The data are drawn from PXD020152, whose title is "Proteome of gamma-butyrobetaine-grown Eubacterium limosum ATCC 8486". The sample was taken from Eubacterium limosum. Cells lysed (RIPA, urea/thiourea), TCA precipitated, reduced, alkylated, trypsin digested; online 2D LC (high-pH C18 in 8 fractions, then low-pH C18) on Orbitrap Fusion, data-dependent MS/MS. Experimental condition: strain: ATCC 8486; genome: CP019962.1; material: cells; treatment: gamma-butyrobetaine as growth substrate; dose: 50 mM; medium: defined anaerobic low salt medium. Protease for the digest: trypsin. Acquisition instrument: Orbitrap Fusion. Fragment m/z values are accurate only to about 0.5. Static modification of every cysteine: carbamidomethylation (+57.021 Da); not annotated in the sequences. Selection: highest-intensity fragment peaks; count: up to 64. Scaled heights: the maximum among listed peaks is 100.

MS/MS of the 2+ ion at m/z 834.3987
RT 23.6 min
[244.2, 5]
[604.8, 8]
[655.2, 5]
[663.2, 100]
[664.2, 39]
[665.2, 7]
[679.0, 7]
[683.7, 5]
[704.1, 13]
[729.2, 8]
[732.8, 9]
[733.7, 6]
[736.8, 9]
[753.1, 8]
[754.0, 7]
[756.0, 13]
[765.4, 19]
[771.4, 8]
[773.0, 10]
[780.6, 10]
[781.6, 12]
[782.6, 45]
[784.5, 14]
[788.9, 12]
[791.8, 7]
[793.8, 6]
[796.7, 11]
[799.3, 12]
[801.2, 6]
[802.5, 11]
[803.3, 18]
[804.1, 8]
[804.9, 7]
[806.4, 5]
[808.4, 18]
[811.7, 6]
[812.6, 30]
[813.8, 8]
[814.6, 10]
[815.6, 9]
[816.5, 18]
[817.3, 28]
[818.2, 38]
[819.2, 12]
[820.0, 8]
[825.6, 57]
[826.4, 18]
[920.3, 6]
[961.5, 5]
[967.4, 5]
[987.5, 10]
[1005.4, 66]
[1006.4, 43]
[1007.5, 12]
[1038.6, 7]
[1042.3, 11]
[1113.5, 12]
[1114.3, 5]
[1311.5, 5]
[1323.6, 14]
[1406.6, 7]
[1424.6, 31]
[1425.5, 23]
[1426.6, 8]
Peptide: VYREDPCQQFTPK (confidence 0.90)
Modifications: only the fixed ones
Elemental formula: C73H110N20O23S
Error: +3.3 ppm
Explained intensity: 40%
Bond coverage: 4 of 12
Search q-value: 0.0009
Source protein: Fructose-1,6-bisphosphatase class 3 (fbp, A0AAC9W1U4)
Stretches of unproven order: V1-D5, P6-C7, Q8-F10, P12-K13
Peak assignments:
244.2	y2+
663.2	b5+
664.2	b5+ 13C
825.6	p-H2O++
920.3	b7+
987.5	y8-H2O+
1005.4	y8+
1006.4	y8+ 13C
1323.6	b10+
1406.6	b11-H2O+
1424.6	b11+
1425.5	b11+ 13C